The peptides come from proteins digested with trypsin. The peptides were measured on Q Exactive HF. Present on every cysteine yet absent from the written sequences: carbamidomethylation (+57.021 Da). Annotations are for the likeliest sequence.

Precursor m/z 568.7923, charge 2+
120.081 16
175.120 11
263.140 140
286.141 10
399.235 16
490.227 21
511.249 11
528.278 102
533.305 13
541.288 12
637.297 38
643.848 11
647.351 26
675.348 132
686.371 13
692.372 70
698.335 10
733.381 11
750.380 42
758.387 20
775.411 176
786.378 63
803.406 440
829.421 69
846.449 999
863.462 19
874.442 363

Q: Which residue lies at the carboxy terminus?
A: That is phenylalanine (F).

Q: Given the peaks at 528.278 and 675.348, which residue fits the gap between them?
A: Difference 147.070, in line with phenylalanine (F) (residue mass 147.068).

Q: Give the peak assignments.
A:
imm(F): 120.081
y2: 263.140
b3: 399.235
b4-NH3: 511.249
b4: 528.278
a5: 647.351
b5: 675.348
a6: 775.411
b6-NH3: 786.378
b6: 803.406
a7: 846.449
b7: 874.442

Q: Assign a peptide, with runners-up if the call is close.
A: RIEEFQAPF (confident)

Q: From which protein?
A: transketolase (BN1205_009730, A0A0F7UQR5, Toxoplasma gondii), residues 916 to 924; number of other genes with the same peptide: 1.